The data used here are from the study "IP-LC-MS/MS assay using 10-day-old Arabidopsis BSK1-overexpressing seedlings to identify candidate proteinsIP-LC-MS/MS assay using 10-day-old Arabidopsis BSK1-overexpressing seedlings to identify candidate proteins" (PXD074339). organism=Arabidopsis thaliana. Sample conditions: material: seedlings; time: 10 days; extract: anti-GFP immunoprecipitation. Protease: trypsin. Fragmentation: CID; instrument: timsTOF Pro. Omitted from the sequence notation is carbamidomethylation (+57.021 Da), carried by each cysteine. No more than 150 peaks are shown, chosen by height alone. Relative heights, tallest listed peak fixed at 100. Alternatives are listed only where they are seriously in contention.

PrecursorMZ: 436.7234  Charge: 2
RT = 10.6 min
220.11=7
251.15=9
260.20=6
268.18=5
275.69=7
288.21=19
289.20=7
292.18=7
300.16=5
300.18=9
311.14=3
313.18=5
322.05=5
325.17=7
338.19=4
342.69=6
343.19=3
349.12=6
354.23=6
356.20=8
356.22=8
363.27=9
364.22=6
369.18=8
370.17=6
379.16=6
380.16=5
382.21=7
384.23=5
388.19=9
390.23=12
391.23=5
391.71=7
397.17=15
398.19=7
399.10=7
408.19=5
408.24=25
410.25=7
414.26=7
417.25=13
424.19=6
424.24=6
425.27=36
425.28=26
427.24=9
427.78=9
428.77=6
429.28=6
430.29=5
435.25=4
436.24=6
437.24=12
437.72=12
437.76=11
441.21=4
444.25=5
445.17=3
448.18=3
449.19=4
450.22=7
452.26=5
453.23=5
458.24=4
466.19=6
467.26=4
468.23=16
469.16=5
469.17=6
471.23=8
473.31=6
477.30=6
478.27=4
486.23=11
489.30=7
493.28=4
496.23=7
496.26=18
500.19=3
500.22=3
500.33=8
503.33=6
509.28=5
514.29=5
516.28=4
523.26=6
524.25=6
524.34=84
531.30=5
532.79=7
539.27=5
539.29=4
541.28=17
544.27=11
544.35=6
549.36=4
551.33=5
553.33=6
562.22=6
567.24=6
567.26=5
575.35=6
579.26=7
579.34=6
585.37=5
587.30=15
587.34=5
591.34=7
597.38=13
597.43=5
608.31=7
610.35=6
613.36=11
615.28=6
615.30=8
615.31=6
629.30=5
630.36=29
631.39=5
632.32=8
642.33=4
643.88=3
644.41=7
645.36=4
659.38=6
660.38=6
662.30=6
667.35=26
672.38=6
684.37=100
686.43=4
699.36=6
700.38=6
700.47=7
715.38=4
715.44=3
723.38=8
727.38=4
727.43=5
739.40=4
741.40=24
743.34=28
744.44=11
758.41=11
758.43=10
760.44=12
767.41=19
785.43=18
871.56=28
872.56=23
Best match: STCVHLR
Probability correct: 90%
PTMs: only the fixed ones
Error: -1.3 ppm
Matched intensity: 23%
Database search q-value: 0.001
Precursor neutral mass: 871.432 Da
Order taken from the database: L6-R7
Interpreted peaks: [(288.21, "y2"), (425.27, "y3"), (524.34, "y4"), (684.37, "y5"), (342.69, "y5^2+"), (785.43, "y6"), (349.12, "b3"), (667.35, "y5-NH3"), (767.41, "y6-H2O"), (397.17, "int(CVH)")]